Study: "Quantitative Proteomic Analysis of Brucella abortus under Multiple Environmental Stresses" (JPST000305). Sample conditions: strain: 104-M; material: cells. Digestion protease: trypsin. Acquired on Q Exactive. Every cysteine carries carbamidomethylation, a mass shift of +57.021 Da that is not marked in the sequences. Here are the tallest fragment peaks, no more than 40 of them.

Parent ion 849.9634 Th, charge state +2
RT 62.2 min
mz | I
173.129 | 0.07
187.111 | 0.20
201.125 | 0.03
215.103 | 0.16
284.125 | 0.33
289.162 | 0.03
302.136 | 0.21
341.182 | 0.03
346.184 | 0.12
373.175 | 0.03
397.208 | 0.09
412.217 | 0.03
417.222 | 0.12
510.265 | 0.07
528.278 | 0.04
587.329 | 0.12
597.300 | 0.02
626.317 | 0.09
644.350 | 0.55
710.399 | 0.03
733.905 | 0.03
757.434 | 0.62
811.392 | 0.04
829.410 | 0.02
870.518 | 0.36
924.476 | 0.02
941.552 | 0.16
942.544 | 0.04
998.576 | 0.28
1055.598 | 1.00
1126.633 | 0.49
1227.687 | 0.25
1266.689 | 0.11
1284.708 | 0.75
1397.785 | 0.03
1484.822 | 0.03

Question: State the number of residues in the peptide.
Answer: 20 residues in total.

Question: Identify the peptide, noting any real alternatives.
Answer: DVSIGTAGGAIIGGIAGGGR - 99%

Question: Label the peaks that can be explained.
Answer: 173.129 -> SI-CO internal | 187.111 -> a(2) | 201.125 -> SI internal | 215.103 -> b(2) | 284.125 -> b(3)-H2O | 289.162 -> y(3) | 302.136 -> b(3) | 346.184 -> y(4) | 397.208 -> b(4)-H2O | 417.222 -> y(5) | 587.329 -> y(7) | 626.317 -> b(7)-H2O | 644.350 -> y(8) | 733.905 -> y(18)-H2O²⁺ | 757.434 -> y(9) | 811.392 -> b(10)-H2O | 829.410 -> b(10) | 870.518 -> y(10) | 924.476 -> b(11)-H2O | 941.552 -> y(11) | 998.576 -> y(12) | 1055.598 -> y(13) | 1126.633 -> y(14) | 1227.687 -> y(15) | 1266.689 -> y(16)-H2O | 1284.708 -> y(16) | 1397.785 -> y(17) | 1484.822 -> y(18)

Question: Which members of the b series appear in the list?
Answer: b2, b3 and b10.

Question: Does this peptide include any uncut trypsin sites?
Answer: No.